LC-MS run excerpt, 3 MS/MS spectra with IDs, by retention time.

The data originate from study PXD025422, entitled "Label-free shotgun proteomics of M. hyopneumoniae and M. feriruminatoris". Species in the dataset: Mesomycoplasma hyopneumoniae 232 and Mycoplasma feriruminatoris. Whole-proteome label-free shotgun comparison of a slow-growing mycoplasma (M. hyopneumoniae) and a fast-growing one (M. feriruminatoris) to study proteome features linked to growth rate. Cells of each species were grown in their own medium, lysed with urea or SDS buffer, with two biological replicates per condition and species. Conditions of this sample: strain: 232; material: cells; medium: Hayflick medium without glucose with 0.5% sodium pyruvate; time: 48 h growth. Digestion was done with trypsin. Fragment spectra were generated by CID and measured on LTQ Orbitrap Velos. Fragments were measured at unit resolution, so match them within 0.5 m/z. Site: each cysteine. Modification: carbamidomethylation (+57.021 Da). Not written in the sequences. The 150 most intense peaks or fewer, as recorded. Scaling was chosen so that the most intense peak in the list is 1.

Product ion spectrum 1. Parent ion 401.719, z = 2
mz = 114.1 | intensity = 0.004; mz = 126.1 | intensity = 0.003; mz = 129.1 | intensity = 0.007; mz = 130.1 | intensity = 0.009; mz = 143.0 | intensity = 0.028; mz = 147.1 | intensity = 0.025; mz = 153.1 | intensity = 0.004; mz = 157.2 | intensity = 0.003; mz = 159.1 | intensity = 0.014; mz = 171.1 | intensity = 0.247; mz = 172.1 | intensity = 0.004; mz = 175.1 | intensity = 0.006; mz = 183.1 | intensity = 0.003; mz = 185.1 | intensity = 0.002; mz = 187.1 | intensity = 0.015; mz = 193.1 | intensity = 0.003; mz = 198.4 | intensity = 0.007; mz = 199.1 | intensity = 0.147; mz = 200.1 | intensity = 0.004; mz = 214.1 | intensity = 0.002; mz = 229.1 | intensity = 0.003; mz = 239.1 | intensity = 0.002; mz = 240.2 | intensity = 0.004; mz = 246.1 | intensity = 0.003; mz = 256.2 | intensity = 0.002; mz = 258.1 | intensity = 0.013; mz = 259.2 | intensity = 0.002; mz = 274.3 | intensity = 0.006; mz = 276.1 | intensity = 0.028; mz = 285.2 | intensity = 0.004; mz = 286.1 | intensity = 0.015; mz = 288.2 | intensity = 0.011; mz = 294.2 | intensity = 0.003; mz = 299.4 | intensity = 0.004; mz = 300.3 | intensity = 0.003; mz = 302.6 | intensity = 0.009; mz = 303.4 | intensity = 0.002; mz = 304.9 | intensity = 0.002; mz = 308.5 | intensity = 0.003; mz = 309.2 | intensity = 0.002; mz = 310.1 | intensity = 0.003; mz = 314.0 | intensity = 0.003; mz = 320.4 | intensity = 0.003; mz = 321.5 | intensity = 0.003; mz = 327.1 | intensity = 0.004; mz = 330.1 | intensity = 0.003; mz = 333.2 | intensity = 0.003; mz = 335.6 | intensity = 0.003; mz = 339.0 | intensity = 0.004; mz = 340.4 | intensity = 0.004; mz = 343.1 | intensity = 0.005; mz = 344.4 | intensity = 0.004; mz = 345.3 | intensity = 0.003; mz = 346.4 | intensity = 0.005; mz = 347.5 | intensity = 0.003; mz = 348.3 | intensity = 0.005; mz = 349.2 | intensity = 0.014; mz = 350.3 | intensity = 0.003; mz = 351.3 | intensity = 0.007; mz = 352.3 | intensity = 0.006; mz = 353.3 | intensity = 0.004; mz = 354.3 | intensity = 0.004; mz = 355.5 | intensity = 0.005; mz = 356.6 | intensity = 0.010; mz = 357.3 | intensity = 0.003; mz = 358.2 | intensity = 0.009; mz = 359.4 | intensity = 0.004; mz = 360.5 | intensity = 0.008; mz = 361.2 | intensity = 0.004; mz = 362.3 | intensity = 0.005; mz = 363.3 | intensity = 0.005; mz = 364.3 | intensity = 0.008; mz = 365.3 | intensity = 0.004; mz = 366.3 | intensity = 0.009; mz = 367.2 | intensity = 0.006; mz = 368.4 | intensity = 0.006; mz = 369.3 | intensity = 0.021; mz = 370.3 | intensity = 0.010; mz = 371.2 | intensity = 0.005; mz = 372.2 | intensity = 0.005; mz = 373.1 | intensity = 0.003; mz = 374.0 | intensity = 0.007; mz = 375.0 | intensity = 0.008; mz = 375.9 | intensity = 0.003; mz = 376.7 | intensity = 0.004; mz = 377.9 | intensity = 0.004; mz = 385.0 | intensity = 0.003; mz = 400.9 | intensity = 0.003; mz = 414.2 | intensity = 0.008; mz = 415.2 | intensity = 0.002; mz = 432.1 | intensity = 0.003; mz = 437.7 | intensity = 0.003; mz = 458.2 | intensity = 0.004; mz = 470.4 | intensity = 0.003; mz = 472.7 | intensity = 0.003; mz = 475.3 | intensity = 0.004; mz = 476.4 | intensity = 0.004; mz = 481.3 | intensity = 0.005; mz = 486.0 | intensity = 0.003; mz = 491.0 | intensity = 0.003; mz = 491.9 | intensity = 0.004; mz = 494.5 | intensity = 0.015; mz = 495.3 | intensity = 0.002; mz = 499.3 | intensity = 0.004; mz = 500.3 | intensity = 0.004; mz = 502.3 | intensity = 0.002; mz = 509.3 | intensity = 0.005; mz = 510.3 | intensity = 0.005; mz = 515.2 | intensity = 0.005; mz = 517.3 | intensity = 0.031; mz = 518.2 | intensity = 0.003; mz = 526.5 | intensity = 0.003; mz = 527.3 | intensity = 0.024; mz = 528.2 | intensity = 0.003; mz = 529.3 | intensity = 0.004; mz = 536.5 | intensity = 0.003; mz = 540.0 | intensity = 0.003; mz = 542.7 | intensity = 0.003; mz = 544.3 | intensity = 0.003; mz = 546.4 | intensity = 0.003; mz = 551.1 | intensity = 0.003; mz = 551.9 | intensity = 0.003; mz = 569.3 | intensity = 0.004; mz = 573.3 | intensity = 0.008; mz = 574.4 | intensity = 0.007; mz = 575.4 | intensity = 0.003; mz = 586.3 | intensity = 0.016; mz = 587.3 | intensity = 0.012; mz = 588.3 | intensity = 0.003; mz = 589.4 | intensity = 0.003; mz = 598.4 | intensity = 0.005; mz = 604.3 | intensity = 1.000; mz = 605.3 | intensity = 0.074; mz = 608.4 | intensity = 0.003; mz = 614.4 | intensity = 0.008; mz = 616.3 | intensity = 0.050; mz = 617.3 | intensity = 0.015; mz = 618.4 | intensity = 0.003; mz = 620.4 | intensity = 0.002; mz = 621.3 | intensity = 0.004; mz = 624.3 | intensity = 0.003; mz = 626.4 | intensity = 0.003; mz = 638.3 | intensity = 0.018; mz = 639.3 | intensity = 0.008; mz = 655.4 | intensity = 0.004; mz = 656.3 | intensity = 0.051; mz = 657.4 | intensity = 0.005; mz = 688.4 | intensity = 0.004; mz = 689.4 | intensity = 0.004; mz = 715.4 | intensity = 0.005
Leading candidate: TPSQIEK, probability 95%
Calculated monoisotopic mass: 801.4232 Da
Peak labels:
147.1  y1
171.1  a2
199.1  b2
276.1  y2
517.3  y4
518.2  y4 iso1
527.3  b5
528.2  b5 iso1
604.3  y5
605.3  y5 iso1
656.3  b6
657.4  b6 iso1

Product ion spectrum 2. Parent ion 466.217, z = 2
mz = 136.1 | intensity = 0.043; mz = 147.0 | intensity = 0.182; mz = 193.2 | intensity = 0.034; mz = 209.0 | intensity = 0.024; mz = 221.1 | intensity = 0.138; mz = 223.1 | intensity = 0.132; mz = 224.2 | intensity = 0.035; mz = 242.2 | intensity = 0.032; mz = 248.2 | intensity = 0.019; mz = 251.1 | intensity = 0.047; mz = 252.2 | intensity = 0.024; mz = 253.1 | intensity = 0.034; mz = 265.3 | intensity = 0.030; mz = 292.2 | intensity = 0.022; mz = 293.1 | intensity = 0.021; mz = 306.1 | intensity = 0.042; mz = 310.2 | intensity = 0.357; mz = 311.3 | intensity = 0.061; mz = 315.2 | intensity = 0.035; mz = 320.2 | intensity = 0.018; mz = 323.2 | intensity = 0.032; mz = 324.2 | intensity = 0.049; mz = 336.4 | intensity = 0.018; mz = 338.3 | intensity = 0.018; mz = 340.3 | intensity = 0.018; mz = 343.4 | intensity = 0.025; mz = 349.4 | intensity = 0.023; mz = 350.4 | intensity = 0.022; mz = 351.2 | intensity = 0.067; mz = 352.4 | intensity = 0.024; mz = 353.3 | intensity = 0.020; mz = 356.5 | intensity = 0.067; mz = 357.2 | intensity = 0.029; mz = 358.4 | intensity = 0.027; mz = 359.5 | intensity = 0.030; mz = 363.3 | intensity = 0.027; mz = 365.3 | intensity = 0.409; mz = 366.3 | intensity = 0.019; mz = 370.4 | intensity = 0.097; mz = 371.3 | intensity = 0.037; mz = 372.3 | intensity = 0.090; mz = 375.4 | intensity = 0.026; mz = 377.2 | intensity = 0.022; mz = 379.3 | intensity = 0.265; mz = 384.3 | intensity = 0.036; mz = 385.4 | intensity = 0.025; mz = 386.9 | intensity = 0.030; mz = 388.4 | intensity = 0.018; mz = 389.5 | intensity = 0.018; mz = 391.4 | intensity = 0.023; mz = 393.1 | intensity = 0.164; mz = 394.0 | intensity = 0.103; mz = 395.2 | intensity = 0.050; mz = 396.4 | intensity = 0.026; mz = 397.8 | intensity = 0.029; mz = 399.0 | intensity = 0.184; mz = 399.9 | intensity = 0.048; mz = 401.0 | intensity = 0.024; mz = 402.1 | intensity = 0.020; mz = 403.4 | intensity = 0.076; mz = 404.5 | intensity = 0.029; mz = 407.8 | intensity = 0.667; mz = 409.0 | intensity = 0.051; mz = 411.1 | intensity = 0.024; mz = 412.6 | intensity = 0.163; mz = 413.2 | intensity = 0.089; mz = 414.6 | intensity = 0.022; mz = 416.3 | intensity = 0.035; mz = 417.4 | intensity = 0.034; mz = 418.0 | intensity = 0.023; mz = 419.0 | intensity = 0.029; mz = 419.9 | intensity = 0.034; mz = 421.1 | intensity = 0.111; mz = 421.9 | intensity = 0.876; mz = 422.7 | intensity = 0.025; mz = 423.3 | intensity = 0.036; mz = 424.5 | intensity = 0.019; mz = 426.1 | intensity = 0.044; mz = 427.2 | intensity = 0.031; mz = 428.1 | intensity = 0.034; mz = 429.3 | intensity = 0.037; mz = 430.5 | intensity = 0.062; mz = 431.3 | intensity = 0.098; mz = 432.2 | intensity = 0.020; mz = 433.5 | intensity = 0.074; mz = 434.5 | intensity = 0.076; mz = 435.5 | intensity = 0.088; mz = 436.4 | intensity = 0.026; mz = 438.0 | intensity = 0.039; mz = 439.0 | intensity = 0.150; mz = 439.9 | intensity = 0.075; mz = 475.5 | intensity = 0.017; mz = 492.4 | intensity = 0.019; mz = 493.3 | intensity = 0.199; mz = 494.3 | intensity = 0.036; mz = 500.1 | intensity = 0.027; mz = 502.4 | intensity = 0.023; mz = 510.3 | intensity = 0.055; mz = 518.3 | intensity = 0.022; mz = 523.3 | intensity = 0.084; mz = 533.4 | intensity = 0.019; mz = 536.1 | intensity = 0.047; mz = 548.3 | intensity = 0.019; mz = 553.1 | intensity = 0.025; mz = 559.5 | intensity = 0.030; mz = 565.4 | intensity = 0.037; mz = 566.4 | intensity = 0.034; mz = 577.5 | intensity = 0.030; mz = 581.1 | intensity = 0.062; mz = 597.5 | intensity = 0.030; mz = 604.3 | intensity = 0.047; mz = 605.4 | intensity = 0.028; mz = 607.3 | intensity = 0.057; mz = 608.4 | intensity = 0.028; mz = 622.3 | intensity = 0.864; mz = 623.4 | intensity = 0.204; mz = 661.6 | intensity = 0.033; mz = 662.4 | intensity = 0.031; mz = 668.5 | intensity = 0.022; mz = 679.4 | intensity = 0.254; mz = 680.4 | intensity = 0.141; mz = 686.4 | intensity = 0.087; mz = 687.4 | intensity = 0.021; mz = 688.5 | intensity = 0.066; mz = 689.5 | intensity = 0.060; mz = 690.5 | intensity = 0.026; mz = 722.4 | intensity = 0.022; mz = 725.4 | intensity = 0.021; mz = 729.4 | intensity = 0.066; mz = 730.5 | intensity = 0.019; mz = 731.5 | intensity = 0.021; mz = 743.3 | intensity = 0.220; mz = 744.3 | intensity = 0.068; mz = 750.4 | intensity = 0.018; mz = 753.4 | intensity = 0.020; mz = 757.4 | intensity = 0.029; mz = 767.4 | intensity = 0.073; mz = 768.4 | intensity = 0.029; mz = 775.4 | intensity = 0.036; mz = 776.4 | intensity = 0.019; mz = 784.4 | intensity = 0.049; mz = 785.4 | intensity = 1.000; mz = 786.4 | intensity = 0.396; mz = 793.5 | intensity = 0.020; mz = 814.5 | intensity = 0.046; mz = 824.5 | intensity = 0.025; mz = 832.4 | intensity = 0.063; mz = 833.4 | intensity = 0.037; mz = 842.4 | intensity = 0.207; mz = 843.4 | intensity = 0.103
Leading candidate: VGGHAAEYGA, probability 99%
Calculated monoisotopic mass: 930.4195 Da
Peak labels:
136.1  Y immonium
147.0  y2
310.2  y3
323.2  a4
351.2  b4
379.3  y8-H2O 2+
407.8  y9-H2O 2+
421.9  b9 2+
493.3  b6
494.3  b6 iso1
604.3  b7-H2O
622.3  b7
623.4  b7 iso1
785.4  b8
786.4  b8 iso1
842.4  b9
843.4  b9 iso1

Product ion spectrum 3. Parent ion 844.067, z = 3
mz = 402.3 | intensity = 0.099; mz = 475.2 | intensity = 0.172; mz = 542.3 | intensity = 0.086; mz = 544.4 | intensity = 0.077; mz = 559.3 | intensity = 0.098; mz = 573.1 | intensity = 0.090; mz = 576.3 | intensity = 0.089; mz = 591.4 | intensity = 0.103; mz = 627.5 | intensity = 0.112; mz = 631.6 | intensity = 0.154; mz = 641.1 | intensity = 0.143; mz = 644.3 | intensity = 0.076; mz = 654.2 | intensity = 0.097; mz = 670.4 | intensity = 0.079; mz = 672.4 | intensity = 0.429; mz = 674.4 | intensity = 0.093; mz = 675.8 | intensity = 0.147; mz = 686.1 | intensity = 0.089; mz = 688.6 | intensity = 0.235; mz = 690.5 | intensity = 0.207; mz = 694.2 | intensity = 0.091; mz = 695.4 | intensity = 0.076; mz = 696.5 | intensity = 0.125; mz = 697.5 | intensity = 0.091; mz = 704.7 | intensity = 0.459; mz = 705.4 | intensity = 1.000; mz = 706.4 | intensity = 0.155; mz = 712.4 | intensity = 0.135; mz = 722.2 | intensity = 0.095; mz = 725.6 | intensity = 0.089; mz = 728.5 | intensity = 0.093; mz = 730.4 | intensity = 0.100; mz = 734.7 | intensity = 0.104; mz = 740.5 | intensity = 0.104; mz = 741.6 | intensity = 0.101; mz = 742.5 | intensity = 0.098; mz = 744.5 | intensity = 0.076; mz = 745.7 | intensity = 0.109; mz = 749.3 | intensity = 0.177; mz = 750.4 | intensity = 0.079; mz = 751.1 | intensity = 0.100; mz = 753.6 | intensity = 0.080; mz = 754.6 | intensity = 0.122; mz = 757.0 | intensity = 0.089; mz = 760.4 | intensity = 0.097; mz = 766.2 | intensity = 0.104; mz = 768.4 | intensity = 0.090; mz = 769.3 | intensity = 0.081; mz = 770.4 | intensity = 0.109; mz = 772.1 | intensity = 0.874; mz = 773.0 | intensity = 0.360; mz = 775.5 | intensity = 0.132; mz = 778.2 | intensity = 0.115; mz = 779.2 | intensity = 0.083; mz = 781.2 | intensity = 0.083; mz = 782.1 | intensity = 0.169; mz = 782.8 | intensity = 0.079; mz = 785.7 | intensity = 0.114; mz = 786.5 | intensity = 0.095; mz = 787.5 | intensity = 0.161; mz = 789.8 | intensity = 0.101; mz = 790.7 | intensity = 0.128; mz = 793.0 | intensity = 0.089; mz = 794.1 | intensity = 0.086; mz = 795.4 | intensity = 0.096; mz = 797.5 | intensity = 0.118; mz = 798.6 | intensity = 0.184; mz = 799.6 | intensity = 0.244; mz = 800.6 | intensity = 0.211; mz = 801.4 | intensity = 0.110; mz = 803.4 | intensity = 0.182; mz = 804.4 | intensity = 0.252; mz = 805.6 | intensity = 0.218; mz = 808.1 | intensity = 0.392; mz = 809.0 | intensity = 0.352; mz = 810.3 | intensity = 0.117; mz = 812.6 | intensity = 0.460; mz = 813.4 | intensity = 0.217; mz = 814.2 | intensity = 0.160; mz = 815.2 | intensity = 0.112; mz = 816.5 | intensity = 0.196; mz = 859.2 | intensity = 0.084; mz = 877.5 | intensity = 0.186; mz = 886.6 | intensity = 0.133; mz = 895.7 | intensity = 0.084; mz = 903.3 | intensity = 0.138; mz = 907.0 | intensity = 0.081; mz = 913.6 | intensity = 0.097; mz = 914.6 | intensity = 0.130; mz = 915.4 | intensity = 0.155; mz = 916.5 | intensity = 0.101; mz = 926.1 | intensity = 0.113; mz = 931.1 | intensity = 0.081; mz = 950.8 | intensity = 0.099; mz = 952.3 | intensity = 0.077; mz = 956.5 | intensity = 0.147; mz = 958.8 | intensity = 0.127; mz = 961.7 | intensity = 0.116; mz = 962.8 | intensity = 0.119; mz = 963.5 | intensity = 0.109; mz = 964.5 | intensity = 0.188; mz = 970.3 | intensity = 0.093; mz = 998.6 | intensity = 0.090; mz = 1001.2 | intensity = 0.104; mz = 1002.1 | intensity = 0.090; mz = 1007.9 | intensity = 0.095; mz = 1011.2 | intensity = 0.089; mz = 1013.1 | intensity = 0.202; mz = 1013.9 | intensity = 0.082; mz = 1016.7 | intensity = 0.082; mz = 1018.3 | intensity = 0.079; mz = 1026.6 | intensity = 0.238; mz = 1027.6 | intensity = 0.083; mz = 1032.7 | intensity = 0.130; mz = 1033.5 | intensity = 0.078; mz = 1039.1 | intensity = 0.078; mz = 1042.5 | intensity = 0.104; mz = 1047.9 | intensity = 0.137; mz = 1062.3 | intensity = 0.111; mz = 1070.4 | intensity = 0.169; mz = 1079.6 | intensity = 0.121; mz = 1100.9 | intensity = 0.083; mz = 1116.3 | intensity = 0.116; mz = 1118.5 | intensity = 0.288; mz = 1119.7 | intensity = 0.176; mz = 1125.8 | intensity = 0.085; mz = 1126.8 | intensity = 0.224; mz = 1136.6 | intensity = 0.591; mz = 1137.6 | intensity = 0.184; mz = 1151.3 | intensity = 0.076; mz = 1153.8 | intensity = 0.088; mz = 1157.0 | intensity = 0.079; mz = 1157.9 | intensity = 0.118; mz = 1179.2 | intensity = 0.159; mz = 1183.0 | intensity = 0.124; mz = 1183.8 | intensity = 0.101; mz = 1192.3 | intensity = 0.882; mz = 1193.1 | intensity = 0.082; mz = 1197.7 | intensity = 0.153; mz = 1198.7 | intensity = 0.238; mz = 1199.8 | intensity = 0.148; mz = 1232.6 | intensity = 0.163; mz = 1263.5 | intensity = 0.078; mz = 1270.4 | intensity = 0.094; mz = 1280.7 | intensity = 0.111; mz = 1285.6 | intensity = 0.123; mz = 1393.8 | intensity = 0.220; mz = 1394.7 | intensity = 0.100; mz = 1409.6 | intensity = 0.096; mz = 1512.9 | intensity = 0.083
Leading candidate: IFQSDLDNVM[Oxidation]TIGDSGNDLSMLK with an M+1 precursor, probability 99%
Calculated monoisotopic mass: 2528.1775 Da
Peak labels:
591.4  y5 or b5
641.1  b11 2+
704.7  b6
877.5  y8
913.6  y17 2+
964.5  y9
970.3  y18 2+ or b18 2+
1026.6  b19 2+
1032.7  b9
1033.5  b9 iso1
1079.6  y10
1136.6  y11
1137.6  y11 iso1
1192.3  b22 2+
1263.5  b11-NH3
1280.7  b11
1393.8  b12
1394.7  b12 iso1